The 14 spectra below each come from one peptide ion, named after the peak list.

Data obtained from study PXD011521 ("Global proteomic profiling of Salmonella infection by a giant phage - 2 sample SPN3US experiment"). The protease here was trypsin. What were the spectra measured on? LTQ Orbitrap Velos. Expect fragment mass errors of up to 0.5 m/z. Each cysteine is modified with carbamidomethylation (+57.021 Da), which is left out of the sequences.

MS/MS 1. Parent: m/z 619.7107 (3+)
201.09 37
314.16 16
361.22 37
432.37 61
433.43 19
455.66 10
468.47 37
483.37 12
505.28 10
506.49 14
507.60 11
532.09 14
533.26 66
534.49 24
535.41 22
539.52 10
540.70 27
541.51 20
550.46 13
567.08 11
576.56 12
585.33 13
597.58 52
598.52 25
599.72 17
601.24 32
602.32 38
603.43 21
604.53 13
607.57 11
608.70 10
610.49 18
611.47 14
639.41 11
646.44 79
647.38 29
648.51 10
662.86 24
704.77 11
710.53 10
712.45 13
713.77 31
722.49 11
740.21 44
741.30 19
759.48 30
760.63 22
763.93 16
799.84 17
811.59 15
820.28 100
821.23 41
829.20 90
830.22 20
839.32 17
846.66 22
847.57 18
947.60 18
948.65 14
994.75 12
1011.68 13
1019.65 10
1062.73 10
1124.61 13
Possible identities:
1. TVLAELLVATSLLTATLK [confident, 99%]
Identified fragments:
b2	201.09
b3	314.16
y3	361.22
y4	432.37
y4 13C	433.43
b10^2+	506.49
y5	533.26
b12-18^2+	597.58
y6	646.44
y6 13C	647.38
b13^2+	662.86
a7	712.45
b14^2+	713.77
b15-18^2+	740.21
y7	759.48
y16^2+	829.20
y9	947.60
y9 13C	948.65
b10	1011.68

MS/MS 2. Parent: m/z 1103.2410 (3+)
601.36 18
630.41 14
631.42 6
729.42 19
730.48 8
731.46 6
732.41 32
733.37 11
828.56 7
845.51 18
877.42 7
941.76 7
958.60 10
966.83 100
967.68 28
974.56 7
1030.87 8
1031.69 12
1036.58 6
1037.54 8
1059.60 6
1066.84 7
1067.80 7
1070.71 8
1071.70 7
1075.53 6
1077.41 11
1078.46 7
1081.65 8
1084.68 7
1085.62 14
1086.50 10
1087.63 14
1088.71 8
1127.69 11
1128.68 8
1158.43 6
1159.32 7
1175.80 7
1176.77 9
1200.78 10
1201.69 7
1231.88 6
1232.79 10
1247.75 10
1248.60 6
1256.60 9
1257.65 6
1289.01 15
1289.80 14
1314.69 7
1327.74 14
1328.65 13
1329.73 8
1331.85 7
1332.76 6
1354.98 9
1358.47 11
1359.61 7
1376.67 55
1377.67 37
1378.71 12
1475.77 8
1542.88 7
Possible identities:
1. FIGM(+15.99)TEPSIIAAEPPNPLVNELIIMPDIEK [probable, 90%]
Identified fragments:
y5	601.36
y6	732.41
y6 13C	733.37
y7-17	828.56
y7	845.51
y8	958.60
y17^2+	966.83
b9-18	974.56
y19^2+	1066.84
b10-18	1087.63
b10-18 13C	1088.71
b22^2+	1175.80
b11	1176.77
y10	1200.78
y10 13C	1201.69
b12	1247.75
b12 13C	1248.60
b24^2+	1289.01
y11	1314.69
b13	1376.67
b13 13C	1377.67

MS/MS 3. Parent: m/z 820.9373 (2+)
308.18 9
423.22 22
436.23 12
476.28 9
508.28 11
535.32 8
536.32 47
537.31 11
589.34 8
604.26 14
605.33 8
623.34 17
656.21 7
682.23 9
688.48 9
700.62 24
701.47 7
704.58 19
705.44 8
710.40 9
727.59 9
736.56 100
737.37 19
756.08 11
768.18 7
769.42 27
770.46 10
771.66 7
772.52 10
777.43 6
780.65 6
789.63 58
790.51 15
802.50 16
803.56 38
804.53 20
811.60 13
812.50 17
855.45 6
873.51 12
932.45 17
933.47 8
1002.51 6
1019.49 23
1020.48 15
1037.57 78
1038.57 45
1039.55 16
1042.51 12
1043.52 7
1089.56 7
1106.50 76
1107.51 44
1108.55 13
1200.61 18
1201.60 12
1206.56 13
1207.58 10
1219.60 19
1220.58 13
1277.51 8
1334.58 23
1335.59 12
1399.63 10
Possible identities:
1. IQAQYPHDVITTVR [confident, 99%]
Identified fragments:
b4-18	423.22
y4	476.28
y5	589.34
b5	604.26
y6	688.48
y12^2+	700.62
y7	803.56
y7 13C	804.53
y9-18	1019.49
y9-18 13C	1020.48
y9	1037.57
y9 13C	1038.57
y10	1200.61
y10 13C	1201.60
y12	1399.63

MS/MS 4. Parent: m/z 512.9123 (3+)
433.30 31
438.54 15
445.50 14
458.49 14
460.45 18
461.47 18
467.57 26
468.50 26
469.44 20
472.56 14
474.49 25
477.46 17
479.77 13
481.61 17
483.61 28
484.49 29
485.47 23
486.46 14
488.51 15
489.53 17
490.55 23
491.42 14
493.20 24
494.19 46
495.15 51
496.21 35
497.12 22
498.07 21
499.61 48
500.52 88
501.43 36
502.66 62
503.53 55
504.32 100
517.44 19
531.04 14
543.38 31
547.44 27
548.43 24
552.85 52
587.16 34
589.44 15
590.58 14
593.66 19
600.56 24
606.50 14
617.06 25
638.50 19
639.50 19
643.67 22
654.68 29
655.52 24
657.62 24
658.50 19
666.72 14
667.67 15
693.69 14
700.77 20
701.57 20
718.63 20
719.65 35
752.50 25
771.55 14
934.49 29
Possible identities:
1. NFAPIFEDVAEER [probable, 95%]
Identified fragments:
y3	433.30
y4	504.32
b9^2+	517.44
b5	543.38
b10^2+	552.85
y11^2+	638.50
b8	934.49

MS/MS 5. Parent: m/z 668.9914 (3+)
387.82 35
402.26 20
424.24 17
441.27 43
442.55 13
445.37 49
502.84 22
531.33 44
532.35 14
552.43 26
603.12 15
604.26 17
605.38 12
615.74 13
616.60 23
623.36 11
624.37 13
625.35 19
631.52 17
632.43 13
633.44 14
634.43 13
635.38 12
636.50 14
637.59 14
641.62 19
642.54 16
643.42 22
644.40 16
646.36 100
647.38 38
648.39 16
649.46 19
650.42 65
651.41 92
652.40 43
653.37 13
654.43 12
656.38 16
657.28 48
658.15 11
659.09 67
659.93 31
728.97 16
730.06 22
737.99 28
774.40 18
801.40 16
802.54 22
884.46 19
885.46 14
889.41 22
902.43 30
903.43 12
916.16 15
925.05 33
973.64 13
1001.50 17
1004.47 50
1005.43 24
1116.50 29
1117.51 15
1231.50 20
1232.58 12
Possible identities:
1. RPFAGNTGTVDDKDEVQR [confident, 99%]
Identified fragments:
y6^2+	387.82
y3	402.26
y7^2+	445.37
y8^2+	502.84
y4	531.33
y4 13C	532.35
y9^2+	552.43
y10^2+	603.12
b6-18	625.35
y11^2+	631.52
b6	643.42
y5	646.36
y5 13C	647.38
b14-18^2+	728.97
b14^2+	737.99
y6	774.40
b8	801.40
b15^2+	802.54
b9-18	884.46
y7	889.41
b9	902.43
b9 13C	903.43
b17^2+ or y17-18^2+	916.16
y17^2+	925.05
b10	1001.50
y8	1004.47
y8 13C	1005.43
b11	1116.50
b11 13C	1117.51
b12	1231.50
b12 13C	1232.58

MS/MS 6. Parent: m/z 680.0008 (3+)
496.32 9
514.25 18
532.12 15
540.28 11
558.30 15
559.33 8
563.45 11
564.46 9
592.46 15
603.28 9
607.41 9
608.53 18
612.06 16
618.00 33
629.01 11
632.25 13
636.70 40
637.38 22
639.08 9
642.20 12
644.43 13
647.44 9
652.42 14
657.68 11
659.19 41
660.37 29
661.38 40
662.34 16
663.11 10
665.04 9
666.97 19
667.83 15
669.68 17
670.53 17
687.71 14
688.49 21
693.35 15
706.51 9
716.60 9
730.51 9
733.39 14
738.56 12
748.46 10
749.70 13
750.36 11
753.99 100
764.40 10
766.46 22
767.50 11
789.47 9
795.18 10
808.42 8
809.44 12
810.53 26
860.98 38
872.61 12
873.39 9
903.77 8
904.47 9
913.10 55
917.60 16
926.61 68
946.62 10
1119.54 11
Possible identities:
1. VNPDNPIYLTM(+15.99)AGNEVFK [probable, 90%]
Identified fragments:
b5	540.28
y10^2+	563.45
b6	637.38
y6	693.35
y7	764.40
y16^2+	913.10
b17^2+	946.62

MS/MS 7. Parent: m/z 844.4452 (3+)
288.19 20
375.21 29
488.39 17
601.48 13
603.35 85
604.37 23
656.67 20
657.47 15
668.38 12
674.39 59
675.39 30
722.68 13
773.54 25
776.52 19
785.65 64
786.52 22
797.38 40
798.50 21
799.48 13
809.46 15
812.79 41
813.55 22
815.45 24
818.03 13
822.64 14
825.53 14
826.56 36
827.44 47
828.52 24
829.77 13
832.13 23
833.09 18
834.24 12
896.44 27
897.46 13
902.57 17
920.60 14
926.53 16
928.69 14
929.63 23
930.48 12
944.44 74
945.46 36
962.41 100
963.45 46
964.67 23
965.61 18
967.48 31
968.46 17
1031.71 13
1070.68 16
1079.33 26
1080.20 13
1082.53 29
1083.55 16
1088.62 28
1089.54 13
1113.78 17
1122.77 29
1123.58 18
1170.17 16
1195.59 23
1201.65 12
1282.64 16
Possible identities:
1. LLTTDMTSVPATVIGEEVADLSLR [confident, 99%]
Identified fragments:
y2	288.19
y3	375.21
y4	488.39
y11^2+	601.48
y5	603.35
y5 13C	604.37
y6	674.39
b14^2+	722.68
y7	773.54
b7 or y15-18^2+	776.52
y15^2+	785.65
b16^2+	815.45
y8	902.57
b9-18	944.44
b9-18 13C	945.46
b9	962.41
b9 13C	963.45
b21^2+	1079.33
y10	1088.62
y10 13C	1089.54
b22-18^2+	1113.78
b22^2+	1122.77
b23-18^2+	1170.17
y11	1201.65

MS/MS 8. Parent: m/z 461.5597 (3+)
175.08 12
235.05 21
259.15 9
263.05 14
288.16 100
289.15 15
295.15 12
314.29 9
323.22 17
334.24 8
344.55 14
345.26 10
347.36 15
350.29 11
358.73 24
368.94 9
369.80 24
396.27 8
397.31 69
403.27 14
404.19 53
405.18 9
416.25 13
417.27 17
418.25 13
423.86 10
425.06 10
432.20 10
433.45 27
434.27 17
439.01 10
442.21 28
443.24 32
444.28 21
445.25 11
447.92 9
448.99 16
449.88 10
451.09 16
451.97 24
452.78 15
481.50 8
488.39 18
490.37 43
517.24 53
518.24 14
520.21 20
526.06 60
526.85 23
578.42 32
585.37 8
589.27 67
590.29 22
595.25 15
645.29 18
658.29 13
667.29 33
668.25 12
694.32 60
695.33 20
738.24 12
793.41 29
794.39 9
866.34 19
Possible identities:
1. YENLFAQLNDR [confident, 99%]
Identified fragments:
y1	175.08
y4^2+	259.15
y5^2+	323.22
b5^2+	334.24
y6^2+	358.73
b6^2+	369.80
y3	404.19
y3 13C	405.18
y7^2+	432.20
b8^2+	490.37
y4	517.24
y4 13C	518.24
b4	520.21
y5	645.29
b5	667.29
b5 13C	668.25
b6	738.24
b7	866.34

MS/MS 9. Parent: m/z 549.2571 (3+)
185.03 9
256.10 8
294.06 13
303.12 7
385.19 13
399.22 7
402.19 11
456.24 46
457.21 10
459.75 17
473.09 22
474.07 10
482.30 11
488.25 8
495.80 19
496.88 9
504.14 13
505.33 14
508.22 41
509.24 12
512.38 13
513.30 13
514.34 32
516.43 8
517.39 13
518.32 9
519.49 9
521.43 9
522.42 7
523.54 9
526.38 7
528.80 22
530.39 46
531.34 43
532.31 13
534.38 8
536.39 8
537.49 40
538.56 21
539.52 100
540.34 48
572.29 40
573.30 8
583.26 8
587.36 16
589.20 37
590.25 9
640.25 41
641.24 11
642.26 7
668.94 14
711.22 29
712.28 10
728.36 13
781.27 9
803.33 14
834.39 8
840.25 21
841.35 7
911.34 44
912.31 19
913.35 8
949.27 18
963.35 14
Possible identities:
1. VREDSDTDGVVYYK [confident, 99%]
Identified fragments:
b2	256.10
b5^2+	294.06
b3	385.19
b7^2+	402.19
b8^2+	459.75
y3 or y8^2+	473.09
b4-18	482.30
b9^2+	488.25
y13^3+	516.43
b10-18^2+	528.80
y9^2+	530.39
b10^2+	537.49
y4	572.29
y4 13C	573.30
b5 or b11^2+	587.36
b12^2+	668.94
y6	728.36
b7	803.33

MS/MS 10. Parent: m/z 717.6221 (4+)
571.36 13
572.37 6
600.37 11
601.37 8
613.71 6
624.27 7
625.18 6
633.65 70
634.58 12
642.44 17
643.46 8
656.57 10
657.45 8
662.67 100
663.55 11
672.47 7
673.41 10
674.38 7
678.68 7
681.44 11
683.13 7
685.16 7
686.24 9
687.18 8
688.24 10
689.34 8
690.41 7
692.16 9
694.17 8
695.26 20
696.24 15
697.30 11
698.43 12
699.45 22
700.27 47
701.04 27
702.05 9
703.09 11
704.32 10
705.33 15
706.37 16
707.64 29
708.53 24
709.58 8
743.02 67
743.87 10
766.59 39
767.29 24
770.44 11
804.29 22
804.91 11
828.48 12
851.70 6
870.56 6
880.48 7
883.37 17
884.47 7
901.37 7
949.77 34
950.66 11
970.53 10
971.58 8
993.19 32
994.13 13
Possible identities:
1. LDSAALAAGISPSYINAHGKPQSIGAETK [probable, 90%]
Identified fragments:
b6	571.36
b6 13C	572.37
b7-18	624.27
y18^3+	633.65
b7	642.44
b7 13C	643.46
y19^3+ or y13^2+	662.67
y20^3+	700.27
y7	705.33
y22^3+	743.02
y23^3+	766.59
b9	770.44
b10	883.37
b10 13C	884.47
y18^2+	949.77
b11	970.53
y19^2+	993.19

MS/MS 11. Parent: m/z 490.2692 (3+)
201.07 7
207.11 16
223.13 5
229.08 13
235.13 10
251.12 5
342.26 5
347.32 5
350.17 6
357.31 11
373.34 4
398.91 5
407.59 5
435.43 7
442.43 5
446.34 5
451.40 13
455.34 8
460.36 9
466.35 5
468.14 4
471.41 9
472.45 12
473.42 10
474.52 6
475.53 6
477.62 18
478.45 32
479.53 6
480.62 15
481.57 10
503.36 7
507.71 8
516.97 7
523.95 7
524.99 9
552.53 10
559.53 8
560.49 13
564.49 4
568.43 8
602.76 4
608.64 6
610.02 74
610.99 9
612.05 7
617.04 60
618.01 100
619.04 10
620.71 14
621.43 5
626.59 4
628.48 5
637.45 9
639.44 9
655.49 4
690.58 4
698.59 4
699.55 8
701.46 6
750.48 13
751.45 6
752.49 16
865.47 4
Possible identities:
1. DILIISTPQDTPR [confident, 99%]
Identified fragments:
a2	201.07
b2	229.08
b3	342.26
y6^2+	357.31
y3	373.34
y8^2+	451.40
b4	455.34
y9^2+	507.71
y10^2+	564.49
b5	568.43
y11^2+	620.71
b6-18	637.45
b6	655.49

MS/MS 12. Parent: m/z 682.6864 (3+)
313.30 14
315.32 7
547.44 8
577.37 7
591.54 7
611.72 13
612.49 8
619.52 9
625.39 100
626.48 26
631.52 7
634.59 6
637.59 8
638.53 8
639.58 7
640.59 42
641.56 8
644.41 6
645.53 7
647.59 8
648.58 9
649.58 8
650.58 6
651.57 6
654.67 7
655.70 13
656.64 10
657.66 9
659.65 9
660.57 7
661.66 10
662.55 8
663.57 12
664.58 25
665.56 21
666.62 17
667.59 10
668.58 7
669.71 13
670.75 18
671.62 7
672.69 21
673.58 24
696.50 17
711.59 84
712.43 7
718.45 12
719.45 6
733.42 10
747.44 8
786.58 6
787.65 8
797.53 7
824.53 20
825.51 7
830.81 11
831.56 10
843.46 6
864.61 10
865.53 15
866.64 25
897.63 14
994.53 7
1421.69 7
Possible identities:
1. TGSLIM(+15.99)VFEVEGAAPAAAPAK [probable, 90%]
Identified fragments:
y7^2+	313.30
y3	315.32
b10^2+	547.44
y13^2+	591.54
b11^2+	611.72
y7	625.39
y7 13C	626.48
b12-18^2+	631.52
b12^2+	640.59
y8	696.50
b14^2+	711.59
b7	718.45
b7 13C	719.45
b16-18^2+	786.58
y10	824.53
y10 13C	825.51
b17^2+	830.81
b8	865.53
b18^2+	866.64
b9	994.53
b14	1421.69

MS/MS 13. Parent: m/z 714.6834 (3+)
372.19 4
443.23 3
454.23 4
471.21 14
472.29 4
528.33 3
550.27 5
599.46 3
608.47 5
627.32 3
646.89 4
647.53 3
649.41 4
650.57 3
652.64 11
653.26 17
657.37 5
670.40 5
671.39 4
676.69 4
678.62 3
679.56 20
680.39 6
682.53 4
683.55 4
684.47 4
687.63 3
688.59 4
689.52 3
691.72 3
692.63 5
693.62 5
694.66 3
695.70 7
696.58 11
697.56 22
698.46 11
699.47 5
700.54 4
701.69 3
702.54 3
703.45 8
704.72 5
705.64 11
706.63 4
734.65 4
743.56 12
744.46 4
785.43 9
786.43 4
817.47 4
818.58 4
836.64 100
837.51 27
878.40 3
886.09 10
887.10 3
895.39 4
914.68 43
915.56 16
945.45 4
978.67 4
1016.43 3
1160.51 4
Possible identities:
1. DAQGVWQGEETEAVLKPER [probable, 90%]
Identified fragments:
b4	372.19
b5	471.21
b5 13C	472.29
b6	657.37
y12^2+	679.56
y13^2+	743.56
b7	785.43
b7 13C	786.43
y14^2+	836.64
y15^2+	886.09
y16^2+	914.68
y17^2+	978.67

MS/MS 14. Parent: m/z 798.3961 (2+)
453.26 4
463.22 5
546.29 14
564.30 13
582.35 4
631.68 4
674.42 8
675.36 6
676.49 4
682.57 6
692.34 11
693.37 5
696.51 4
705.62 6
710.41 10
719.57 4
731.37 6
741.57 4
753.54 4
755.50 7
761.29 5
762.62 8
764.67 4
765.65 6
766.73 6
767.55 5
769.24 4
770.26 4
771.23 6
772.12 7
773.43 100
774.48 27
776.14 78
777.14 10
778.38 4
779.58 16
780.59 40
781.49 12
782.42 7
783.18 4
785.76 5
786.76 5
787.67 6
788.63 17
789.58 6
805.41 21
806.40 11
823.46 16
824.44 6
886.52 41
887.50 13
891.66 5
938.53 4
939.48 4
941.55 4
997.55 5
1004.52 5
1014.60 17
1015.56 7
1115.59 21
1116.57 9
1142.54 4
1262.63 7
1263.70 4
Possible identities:
1. EGFFTQLPTDELAK [confident, 99%]
Identified fragments:
a4	453.26
b4-18	463.22
b5-18	564.30
b5	582.35
b6-18	692.34
b6	710.41
y7-18	755.50
y7	773.43
y7 13C	774.48
b7-18	805.41
b7	823.46
b7 13C	824.44
y8	886.52
y8 13C	887.50
y9-17	997.55
b9-17	1004.52
y9	1014.60
y9 13C	1015.56
y10	1115.59
y10 13C	1116.57
y11	1262.63
y11 13C	1263.70